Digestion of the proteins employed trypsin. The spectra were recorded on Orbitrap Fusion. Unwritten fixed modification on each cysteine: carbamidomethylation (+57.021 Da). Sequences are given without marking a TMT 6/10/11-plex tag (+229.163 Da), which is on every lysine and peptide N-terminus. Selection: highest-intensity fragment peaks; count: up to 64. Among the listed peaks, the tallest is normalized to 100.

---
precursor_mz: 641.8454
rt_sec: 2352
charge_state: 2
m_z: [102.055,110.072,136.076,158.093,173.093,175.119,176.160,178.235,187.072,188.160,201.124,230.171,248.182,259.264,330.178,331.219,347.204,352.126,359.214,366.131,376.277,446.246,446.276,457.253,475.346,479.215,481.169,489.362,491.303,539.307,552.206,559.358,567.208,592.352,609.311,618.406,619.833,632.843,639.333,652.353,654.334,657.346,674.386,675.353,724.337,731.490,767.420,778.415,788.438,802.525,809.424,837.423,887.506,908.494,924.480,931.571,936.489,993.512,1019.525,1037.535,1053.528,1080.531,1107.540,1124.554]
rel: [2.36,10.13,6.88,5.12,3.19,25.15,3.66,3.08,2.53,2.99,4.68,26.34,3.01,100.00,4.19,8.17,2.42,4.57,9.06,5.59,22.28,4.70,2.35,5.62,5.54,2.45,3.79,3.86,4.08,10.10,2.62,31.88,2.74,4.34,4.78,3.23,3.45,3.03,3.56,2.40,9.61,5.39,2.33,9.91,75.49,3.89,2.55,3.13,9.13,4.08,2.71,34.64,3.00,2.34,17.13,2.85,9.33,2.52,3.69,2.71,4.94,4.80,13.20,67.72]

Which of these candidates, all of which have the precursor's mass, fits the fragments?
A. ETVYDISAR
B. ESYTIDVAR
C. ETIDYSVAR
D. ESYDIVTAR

Candidate D. Matched fragment ions of the b and y series: 6 for A, 7 for B, 4 for C and 13 for D.

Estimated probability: 99%
Matched peaks: [(102.055, "E immonium"), (136.076, "Y immonium"), (158.093, "y1-NH3"), (175.119, "y1"), (230.171, "cleaved tag"), (330.178, "y3-NH3"), (331.219, "a1"), (347.204, "y3"), (359.214, "b1"), (366.131, "int(SYD)"), (446.246, "b2"), (446.276, "y4"), (479.215, "int(SYDI)"), (559.358, "y5"), (609.311, "b3"), (632.843, "parent-H2O^2"), (674.386, "y6"), (724.337, "b4"), (809.424, "a5"), (837.423, "b5"), (908.494, "a6"), (924.480, "y8"), (936.489, "b6"), (1019.525, "b7-H2O"), (1037.535, "b7")]